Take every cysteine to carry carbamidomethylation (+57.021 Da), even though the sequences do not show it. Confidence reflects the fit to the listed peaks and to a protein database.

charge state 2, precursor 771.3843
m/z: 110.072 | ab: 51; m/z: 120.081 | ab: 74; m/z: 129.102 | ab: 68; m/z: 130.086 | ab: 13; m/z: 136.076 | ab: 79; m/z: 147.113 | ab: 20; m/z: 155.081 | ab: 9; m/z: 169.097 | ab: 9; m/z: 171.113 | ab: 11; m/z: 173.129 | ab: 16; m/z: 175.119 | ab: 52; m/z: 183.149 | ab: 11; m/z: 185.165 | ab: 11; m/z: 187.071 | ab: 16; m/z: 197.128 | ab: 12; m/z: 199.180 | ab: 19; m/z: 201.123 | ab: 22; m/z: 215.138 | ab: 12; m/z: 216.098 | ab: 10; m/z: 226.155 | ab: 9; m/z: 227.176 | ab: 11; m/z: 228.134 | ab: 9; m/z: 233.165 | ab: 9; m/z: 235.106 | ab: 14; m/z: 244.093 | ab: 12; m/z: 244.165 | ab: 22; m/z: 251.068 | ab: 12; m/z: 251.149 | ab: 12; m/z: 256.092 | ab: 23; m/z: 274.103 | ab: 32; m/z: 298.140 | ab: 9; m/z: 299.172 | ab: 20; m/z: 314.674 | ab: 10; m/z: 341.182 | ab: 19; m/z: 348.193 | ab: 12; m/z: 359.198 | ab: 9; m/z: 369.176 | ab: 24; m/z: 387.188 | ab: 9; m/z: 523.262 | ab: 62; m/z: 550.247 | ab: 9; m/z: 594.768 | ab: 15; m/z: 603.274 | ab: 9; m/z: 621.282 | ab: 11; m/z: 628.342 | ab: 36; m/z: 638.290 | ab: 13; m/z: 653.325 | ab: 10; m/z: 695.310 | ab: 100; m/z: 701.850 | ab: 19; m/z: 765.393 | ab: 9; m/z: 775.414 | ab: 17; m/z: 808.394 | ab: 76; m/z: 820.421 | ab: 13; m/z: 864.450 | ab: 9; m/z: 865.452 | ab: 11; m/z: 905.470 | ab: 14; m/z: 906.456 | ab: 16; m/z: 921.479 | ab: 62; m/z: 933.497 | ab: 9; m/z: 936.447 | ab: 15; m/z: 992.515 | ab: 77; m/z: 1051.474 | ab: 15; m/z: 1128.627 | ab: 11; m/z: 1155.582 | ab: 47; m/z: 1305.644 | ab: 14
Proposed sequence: ADSLYALIGDGQYR
Certainty: 99%
PTMs: none
Molecular formula: C68H104N18O23
Theoretical neutral mass: 1540.7522 Da
Precursor error: +1.2 ppm
Bonds covered: 10 of 13
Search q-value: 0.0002
Precursor neutral mass: 1540.754 Da
Matched peaks: 136.08 imm(Y) | 171.11 internal IG | 173.13 internal SL-CO | 175.12 y1 | 187.07 b2 | 199.18 internal LI-CO | 201.12 internal SL | 227.18 internal LI | 235.11 internal YA | 256.09 b3-H2O | 274.10 b3 | 348.19 internal LYA | 369.18 b4-H2O | 387.19 b4 | 523.26 y4 | 550.25 b5 | 603.27 b6-H2O | 621.28 b6 | 638.29 y5 | 695.31 y6 | 808.39 y7 | 921.48 y8 | 992.52 y9 | 1155.58 y10

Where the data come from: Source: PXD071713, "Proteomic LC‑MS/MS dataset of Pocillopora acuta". This sample is of Pocillopora acuta origin. Sample conditions: material: whole larvae (pool of 10); time: planula larva. Digestion of the proteins employed trypsin. These are HCD spectra acquired on Q Exactive HF.